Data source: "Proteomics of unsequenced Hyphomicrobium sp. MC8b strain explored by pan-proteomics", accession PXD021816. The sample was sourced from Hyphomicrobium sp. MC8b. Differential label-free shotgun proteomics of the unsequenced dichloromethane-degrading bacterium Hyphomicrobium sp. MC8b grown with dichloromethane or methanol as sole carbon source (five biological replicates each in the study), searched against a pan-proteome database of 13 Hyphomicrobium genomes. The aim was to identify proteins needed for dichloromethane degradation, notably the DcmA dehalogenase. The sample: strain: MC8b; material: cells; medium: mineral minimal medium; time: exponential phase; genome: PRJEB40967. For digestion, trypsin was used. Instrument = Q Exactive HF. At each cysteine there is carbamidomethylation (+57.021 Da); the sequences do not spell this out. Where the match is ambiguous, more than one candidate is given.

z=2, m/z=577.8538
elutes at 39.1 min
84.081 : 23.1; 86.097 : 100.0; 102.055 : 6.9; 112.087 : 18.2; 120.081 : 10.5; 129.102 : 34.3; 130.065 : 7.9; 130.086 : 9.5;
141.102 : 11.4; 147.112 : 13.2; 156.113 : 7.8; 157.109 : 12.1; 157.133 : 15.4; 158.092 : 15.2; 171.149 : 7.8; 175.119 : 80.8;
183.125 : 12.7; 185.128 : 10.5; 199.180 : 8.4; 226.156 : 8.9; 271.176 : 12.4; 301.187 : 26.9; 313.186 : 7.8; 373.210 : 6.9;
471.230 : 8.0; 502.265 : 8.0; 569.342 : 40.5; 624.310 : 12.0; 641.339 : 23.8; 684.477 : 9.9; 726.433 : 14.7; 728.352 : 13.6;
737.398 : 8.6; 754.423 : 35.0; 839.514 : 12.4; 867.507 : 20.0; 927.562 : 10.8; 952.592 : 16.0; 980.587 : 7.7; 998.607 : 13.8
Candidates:
#1 RANEVAIILR (prob. 99%)
Modified residues: none
Molecular formula: C50H91N17O14
Monoisotopic mass: 1153.6931 Da
Backbone bonds with an ion: 7 of 9
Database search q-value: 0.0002
Order not fixed by the main ion series: N3-E4, V5-A6
Explained peaks:
mz,ion
86.097,immonium L/I
102.055,immonium E
112.087,immonium R-NH3
157.109,y1-H2O
157.133,int. AI-CO
158.092,y1-NH3
175.119,y1
185.128,int. AI
271.176,y2-NH3
471.230,b4
569.342,precursor-NH3^2
624.310,b6-NH3
641.339,b6
684.477,y6
737.398,b7-NH3
754.423,b7
839.514,a8
867.507,b8
927.562,y8
952.592,a9
980.587,b9
998.607,y9